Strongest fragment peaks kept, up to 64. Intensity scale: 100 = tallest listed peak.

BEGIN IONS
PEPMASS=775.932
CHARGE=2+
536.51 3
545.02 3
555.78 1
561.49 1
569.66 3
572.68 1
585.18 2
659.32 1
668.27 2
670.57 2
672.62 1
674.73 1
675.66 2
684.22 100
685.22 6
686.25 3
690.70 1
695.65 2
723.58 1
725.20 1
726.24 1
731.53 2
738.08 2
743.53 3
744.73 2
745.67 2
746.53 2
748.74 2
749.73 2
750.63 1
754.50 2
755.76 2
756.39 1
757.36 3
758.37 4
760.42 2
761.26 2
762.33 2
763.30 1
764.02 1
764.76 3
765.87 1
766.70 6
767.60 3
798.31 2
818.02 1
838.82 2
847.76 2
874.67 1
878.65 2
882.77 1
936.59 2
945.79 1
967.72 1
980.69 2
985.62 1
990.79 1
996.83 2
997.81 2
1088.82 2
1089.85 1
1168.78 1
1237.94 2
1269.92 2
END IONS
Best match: ALPPNALAELSQAQK, 75%
Labelled peaks: 684.22 y13++, 536.51 a6

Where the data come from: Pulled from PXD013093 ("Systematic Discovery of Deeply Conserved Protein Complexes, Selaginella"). Derived from Selaginella moellendorffii. Conditions of this sample: run type: fraction series; material: green tissue; extract: native protein extract, size exclusion chromatography; fraction: SEC fraction 23. Digest: trypsin. Mass spectrometer: Orbitrap Fusion Lumos. Fragments were measured at unit resolution, so match them within 0.5 m/z.